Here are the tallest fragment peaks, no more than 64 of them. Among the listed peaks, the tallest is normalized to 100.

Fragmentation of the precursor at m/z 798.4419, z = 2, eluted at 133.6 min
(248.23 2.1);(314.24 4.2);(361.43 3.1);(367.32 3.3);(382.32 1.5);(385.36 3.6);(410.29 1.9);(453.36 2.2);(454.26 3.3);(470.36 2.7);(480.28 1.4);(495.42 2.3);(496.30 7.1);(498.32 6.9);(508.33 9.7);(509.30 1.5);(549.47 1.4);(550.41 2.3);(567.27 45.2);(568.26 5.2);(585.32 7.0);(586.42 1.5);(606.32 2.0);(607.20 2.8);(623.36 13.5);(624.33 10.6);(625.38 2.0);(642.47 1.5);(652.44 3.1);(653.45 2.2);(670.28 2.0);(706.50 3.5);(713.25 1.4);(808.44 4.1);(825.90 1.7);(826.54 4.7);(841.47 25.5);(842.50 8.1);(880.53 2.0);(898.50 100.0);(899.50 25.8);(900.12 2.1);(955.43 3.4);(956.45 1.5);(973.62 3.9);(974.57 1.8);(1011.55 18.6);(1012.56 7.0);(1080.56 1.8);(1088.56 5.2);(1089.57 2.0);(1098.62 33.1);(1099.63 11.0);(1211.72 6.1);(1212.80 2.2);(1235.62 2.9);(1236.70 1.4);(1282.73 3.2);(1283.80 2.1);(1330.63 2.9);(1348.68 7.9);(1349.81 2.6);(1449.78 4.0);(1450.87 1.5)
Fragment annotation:
  248.23 y2
  508.33 y4
  623.36 y5
  841.47 y7
  898.50 y8
  1011.55 y9
  1098.62 y10
  1211.72 y11
  1282.73 y12
  706.50 y13++
  314.24 b3
  385.36 b4
  498.32 b5
  585.32 b6
  826.54 b9
  973.62 b10
  1088.56 b11
  1235.62 b12
  1348.68 b13
  1449.78 b14
  880.53 y8-H2O
  1080.56 y10-H2O
  367.32 b4-H2O
  480.28 b5-H2O
  567.27 b6-H2O
  808.44 b9-H2O
  1330.63 b13-H2O
  470.36 a5
  509.30 y4 isotope
  568.26 b6-H2O isotope
  586.42 b6 isotope
  842.50 y7 isotope
  899.50 y8 isotope
  974.57 b10 isotope
  1012.56 y9 isotope
  1089.57 b11 isotope
  1099.63 y10 isotope
  1212.80 y11 isotope
  1236.70 b12 isotope
  1283.80 y12 isotope
  1349.81 b13 isotope
  1450.87 b14 isotope
Sequence: ALEALSLGAFDFITK (very strong)
Modified residues: none; Theoretical neutral mass: 1594.8607 Da; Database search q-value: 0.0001; Order taken from the database: A1-L2

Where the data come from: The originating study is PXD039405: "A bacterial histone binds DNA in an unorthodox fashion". Sample conditions: organism: Bdellovibrio bacteriovorus; material: cells; extract: sucrose gradient top fraction (soluble cytosolic proteins); method: LTQ Orbitrap Velos, CID, 120 min stepped gradient. Digestion of the proteins employed trypsin. Note that fragmentation was by CID. Fragment m/z values are accurate only to about 0.5.